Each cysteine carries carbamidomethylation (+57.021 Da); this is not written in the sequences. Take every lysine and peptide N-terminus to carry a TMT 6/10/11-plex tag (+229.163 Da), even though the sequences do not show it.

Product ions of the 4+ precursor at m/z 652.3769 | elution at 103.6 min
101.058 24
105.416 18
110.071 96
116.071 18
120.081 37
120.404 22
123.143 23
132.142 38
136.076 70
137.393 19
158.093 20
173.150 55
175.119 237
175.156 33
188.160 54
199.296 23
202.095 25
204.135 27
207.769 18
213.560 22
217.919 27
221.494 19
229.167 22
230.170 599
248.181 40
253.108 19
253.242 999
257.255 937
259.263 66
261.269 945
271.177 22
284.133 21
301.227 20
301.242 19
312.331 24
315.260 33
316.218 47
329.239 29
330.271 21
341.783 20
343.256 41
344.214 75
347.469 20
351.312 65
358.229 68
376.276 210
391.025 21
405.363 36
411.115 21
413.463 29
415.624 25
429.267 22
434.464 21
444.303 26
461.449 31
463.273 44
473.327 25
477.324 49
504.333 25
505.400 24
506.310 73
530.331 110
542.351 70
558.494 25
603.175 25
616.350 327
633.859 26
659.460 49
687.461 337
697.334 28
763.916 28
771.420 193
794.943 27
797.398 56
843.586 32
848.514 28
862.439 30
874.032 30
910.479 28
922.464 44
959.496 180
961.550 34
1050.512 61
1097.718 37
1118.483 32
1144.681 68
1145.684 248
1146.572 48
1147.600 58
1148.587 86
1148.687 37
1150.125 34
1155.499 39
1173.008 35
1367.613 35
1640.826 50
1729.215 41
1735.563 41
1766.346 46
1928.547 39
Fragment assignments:
175.119  y1+
530.331  y4+
922.464  y7+
358.229  b1+
429.267  b2+
542.351  b3+
771.420  b5+
158.093  y1-NH3+
136.076  imm. Y
230.170  cleaved tag
Rank 1: QALNDAKKQNYDLLER - strong
Modified residues: only the fixed ones; Formula: C106[13C]12H195N28[15N]3O34; Precursor error: -0.4 ppm; Share of listed intensity explained: 17%; Bonds covered: 7 of 15; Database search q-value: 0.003; Measured neutral mass: 2605.478 Da; Order not fixed by the main ion series: N4-D5, A6-Q9, N10-D12, L13-E15
Likely interfering peptide: NPPGSDLFAR [z=2] - y4+ 506.310, b6+ 797.398, y8+ 862.439, b7+ 910.479, y9+ 959.496

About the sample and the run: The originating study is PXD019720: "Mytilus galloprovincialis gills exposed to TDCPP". The sample was obtained from Mytilus galloprovincialis. Recorded for this sample: run type: fraction series; material: gills; mixed conditions: control, solvent control (acetone) and TDCPP 10 µg/L at 7 and 28 days; extract: high pH reversed-phase peptide fraction; fraction: fraction 5. The digesting enzyme was trypsin. Acquisition instrument: LTQ Orbitrap Elite.